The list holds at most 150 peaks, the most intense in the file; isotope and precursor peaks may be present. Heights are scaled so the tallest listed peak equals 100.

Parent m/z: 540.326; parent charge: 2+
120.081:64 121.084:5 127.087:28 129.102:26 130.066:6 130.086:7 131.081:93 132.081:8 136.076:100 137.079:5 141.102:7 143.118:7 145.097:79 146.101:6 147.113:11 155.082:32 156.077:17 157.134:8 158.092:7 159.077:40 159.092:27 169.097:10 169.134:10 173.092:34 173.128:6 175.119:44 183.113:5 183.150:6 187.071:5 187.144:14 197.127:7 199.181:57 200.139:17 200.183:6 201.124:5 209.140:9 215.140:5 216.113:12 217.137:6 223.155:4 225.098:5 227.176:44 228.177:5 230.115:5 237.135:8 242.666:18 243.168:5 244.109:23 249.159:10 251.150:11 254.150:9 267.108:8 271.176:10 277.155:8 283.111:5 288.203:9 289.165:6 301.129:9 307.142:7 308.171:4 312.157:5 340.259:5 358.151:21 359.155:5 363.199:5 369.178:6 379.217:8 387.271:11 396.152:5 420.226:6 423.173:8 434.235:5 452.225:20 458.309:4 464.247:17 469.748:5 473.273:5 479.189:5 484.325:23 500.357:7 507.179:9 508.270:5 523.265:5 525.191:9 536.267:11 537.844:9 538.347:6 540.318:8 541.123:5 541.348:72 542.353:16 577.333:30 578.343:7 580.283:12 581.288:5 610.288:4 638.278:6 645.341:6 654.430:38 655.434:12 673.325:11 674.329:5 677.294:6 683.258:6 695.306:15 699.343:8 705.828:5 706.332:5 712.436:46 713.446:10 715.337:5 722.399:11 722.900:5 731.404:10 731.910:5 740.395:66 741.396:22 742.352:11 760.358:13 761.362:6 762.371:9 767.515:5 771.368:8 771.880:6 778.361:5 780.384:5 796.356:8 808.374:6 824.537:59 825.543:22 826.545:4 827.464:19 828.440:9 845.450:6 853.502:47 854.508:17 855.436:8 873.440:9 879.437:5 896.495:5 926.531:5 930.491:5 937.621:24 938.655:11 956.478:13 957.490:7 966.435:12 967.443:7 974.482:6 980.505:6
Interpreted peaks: 175.119 (y1+ +R), 363.199 (y3+ +ST), 464.247 (y4+ +T), 577.333 (y5+ +I), 740.395 (y6+ +Y), 227.176 (b2+ +LL), 340.259 (b3+ +I), 158.092 (y1-NH3+), 199.181 (a2+), 136.076 (Y immonium), 137.079 (Y immonium isotope), 200.183 (a2+ isotope), 228.177 (b2+ isotope), 741.396 (y6+ isotope)
Peptide: LLIYITSTR
Estimated probability: 0.50
Other contenders: LLIYLTSTR (prob. 0.50)
Mass alone cannot separate the I and L versions.
Measured neutral mass: 1078.637 Da
Likely also present: GPVDPDVLLR, 2+, precursor 540.81. Ions: 155.082 (b2+), 254.150 (b3+), 288.203 (y2+), 369.178 (b4+), 500.357 (y4+), 712.436 (y6+), 827.464 (y7+), 926.531 (y8+)

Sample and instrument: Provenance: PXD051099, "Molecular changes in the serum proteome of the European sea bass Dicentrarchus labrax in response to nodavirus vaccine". The sample derives from Dicentrarchus labrax. The sample: material: blood serum. Digest: trypsin. The measurements were made on Orbitrap Exploris 480.